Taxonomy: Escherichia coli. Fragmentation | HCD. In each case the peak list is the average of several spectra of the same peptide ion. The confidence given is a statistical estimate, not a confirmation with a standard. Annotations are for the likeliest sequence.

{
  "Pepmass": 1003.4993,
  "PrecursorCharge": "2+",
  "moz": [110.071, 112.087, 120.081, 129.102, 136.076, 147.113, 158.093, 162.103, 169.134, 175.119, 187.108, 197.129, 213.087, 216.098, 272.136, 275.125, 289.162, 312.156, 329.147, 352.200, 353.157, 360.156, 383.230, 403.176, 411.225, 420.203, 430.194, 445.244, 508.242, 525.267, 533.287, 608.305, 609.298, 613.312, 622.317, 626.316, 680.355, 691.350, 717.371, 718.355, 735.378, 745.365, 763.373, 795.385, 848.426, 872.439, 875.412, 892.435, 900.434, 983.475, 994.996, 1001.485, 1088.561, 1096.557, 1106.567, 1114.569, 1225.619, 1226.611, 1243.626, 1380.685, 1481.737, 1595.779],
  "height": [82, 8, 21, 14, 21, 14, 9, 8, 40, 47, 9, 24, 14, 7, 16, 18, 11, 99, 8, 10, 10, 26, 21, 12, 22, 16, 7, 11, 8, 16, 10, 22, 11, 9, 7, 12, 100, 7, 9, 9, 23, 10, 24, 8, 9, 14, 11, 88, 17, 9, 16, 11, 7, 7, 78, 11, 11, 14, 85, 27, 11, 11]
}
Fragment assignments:
* 175.119 = y(1)
* 289.162 = y(2)
* 420.203 = y(3)
* 533.287 = y(4)
* 680.355 = y(5)
* 795.385 = y(6)
* 892.435 = y(7)
* 1106.567 = y(9)
* 1243.626 = y(10)
* 622.317 = y(10)(2+)
* 1380.685 = y(11)
* 1481.737 = y(12)
* 1595.779 = y(13)
* 197.129 = b(2)
* 312.156 = b(3)
* 411.225 = b(4)
* 525.267 = b(5)
* 626.316 = b(6)
* 763.373 = b(7)
* 900.434 = b(8)
* 1001.485 = b(9)
* 1114.569 = b(10)
* 158.093 = y(1)-17
* 272.136 = y(2)-17
* 403.176 = y(3)-17
* 875.412 = y(7)-17
* 1088.561 = y(9)-18
* 1225.619 = y(10)-18
* 1226.611 = y(10)-17
* 613.312 = y(10)-18(2+)
* 508.242 = b(5)-17
* 608.305 = b(6)-18
* 745.365 = b(7)-18
* 983.475 = b(9)-18
* 1096.557 = b(10)-18
* 169.134 = a(2)
* 383.230 = a(4)
* 735.378 = a(7)
* 872.439 = a(8)
* 994.996 = parent-17(2+)
* 213.087 = internal PD
* 216.098 = internal NT
* 275.125 = internal HH
* 329.147 = internal DVN
* 352.200 = internal HTL
* 353.157 = internal NTH
* 360.156 = internal PDF
* 430.194 = internal DVNT
* 110.071 = imm. H
* 112.087 = imm. R-17
* 120.081 = imm. F
* 609.298 = b(6)-18 13C
Possible sequences: {"PVDVNTHHTLPDFIMNR": 0.99}
Elemental formula: C88H136N26O26S
Matched intensity: 92%
Bonds covered: 15 of 16
Organism: Escherichia coli